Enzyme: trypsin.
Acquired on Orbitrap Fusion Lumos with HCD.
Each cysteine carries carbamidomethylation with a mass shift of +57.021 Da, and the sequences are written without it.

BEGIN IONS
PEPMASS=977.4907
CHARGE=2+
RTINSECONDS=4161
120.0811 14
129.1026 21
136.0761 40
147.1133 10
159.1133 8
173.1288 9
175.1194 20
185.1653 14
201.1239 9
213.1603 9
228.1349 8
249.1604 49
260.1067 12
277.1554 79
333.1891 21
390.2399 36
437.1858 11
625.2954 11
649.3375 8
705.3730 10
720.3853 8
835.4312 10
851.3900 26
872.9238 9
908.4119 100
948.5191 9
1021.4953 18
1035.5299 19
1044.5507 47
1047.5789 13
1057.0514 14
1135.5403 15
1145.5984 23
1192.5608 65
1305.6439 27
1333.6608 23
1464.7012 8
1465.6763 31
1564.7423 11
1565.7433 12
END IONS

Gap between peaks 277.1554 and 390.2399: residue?
The spacing of 113.0845 matches leucine or isoleucine (L/I), whose residue mass is 113.0841.

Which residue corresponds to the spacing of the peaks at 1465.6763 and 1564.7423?
Observed difference: 99.0660. Matching residue: valine (V). Residue mass: 99.0684.

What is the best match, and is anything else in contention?
YLIVCLGNIGPEYEGTR
Estimated confidence: 0.99

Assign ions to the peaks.
Imm-Y 136.0761, y1 175.1194, int(IV-CO) 185.1653, int(IV) 213.1603, int(NI) 228.1349, a2 249.1604, int(VC) 260.1067, b2 277.1554, y3 333.1891, b3 390.2399, y5 625.2954, b5 649.3375, y7 851.3900, y8 908.4119, y9 1021.4953, y10 1135.5403, y11 1192.5608, y12 1305.6439, y13 1465.6763, y14 1564.7423, y14 iso1 1565.7433

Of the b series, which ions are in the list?
b2, b3 and b5.